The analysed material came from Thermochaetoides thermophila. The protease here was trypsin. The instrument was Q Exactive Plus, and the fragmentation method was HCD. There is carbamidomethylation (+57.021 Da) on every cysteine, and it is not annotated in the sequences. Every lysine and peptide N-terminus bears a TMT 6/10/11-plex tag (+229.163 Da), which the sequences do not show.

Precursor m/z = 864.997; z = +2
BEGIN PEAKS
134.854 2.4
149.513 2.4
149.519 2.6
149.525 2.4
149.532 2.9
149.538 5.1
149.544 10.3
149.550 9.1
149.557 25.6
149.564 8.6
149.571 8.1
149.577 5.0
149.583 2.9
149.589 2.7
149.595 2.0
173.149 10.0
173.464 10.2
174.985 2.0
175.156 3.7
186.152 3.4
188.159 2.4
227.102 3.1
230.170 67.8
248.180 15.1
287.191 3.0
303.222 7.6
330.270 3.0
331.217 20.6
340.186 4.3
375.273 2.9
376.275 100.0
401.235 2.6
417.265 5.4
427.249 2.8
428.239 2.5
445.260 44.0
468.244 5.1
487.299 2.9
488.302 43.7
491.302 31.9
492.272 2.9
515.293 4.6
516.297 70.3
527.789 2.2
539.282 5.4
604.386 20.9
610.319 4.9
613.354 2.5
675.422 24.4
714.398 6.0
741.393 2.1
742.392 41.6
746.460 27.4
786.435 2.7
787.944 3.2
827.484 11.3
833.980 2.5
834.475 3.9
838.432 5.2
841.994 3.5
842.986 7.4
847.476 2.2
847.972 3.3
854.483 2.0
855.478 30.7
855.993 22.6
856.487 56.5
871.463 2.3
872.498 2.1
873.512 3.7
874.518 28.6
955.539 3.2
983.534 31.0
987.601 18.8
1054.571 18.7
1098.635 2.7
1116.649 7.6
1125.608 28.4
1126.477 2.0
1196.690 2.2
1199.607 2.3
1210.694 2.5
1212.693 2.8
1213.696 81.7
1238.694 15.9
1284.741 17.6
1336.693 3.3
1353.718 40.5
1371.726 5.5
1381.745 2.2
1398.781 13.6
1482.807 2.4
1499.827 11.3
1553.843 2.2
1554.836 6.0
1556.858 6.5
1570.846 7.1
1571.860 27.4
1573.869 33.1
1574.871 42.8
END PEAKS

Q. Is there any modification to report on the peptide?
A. Nope.

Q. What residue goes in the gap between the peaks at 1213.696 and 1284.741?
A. The gap is 71.045, which matches alanine (A), residue mass 71.037.

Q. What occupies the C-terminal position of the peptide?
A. The residue is lysine (K).

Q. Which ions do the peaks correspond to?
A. 227.102 int. PE, 230.170 cleaved tag, 303.222 a1, 331.217 b1, 340.186 int. PEI, 376.275 y1, 417.265 a2, 427.249 b2-H2O, 445.260 b2, 468.244 int. PEIQ, 488.302 a3, 491.302 y2, 516.297 b3, 539.282 int. PEIQA, 604.386 y3, 610.319 int. PEIQAA, 613.354 b4, 675.422 y4, 714.398 a5, 742.392 b5, 746.460 y5, 827.484 a6, 855.478 b6, 855.993 parent-H2O 2+, 856.487 parent-NH3 2+, 874.518 y6, 955.539 a7, 983.534 b7, 987.601 y7, 1054.571 b8, 1098.635 y8-H2O, 1116.649 y8, 1125.608 b9, 1210.694 a10, 1213.696 y9, 1238.694 b10, 1284.741 y10, 1336.693 b11-NH3, 1353.718 b11, 1381.745 y11-NH3, 1398.781 y11

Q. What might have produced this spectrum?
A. TNAPEIQAAIDK
Confidence: 99%

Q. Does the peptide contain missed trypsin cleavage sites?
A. Count: 0.